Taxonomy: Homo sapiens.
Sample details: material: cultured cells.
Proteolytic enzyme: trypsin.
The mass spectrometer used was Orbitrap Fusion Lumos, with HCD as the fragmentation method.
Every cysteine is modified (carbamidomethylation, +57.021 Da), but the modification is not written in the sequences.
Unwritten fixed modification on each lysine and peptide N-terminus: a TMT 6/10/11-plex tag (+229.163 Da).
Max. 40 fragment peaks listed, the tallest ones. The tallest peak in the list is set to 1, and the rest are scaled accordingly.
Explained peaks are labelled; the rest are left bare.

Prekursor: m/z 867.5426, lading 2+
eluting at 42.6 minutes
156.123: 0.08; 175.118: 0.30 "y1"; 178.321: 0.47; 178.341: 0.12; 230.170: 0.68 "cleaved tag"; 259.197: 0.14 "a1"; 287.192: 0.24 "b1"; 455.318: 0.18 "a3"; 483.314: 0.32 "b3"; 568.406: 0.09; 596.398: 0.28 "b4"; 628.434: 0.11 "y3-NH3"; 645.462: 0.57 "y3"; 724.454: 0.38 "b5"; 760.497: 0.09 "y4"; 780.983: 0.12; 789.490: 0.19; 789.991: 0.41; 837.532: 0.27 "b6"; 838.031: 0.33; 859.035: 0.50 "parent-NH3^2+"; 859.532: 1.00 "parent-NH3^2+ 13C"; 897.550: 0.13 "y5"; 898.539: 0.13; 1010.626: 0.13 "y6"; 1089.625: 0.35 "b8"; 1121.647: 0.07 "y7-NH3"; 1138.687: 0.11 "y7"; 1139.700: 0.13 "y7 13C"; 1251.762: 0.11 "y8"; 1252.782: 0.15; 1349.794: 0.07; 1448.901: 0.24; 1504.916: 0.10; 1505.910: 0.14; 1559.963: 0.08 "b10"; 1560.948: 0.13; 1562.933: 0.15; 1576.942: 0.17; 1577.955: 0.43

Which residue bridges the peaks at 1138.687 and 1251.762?
The spacing comes out at 113.075. That corresponds to leucine or isoleucine (L/I), residue mass 113.084.

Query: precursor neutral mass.
1733.071 Da = 2 × (m/z − 1.00728).

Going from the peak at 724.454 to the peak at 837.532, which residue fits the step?
Peak-to-peak difference 113.078; matches leucine or isoleucine (L/I), residue mass 113.084.

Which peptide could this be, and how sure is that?
GPVLQLHDLKR
Certainty: 99%

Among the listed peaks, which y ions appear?
y1, y3, y4, y5, y6, y7 and y8.